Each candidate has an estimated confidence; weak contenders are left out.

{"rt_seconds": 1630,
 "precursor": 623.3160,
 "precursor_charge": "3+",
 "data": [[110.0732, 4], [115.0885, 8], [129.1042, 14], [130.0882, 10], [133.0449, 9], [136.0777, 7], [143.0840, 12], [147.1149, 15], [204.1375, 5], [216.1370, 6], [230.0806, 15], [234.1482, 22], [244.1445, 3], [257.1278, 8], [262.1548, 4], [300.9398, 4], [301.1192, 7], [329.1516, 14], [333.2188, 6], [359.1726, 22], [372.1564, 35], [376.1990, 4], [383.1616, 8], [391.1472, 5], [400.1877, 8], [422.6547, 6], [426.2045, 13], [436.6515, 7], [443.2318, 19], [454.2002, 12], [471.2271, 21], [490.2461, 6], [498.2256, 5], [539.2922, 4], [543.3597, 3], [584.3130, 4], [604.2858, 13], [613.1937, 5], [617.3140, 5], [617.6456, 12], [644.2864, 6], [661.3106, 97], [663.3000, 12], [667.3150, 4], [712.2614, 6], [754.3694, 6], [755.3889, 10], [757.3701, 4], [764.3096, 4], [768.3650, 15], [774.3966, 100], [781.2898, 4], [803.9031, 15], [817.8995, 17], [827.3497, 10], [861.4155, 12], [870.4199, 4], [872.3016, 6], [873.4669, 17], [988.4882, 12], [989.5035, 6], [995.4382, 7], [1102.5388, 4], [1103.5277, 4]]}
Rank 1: RSN[Deamidated]SGTC[Carbamidomethyl]YNQRPIVSK
Confidence: very likely
Modified residues: deamidation on N3 and carbamidomethylation on C7; Formula: C76H126N26O27S; Precursor mass error: +13.7 ppm; Intensity explained: 28%; Cleavages seen: 7 of 15; Protein: DNA-directed RNA polymerase subunit beta (rpoB, A0AAW8RC42); Location: 716-731; Species: Carnobacterium divergens
Labelled peaks: 129.10 y1-H2O | 130.09 y1-NH3 | 133.04 immonium C(cam) | 136.08 immonium Y | 147.11 y1 | 216.14 y2-H2O | 234.15 y2 | 244.14 b2 | 333.22 y3 | 359.17 b3 | 543.36 y5 | 617.31 precursor-H2O³⁺ | 617.65 precursor-NH3³⁺ | 663.30 b11²⁺ | 755.39 y13²⁺ | 764.31 b7 | 768.37 b13²⁺ | 803.90 y14-H2O²⁺ | 817.90 b14²⁺ | 861.42 b15²⁺

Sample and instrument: Sample details: material: bacterial cells; medium: meat simulation medium; time: exponential growth phase. The protease here was trypsin. Instrument used: Q Exactive HF-X. Fragmentation used: HCD.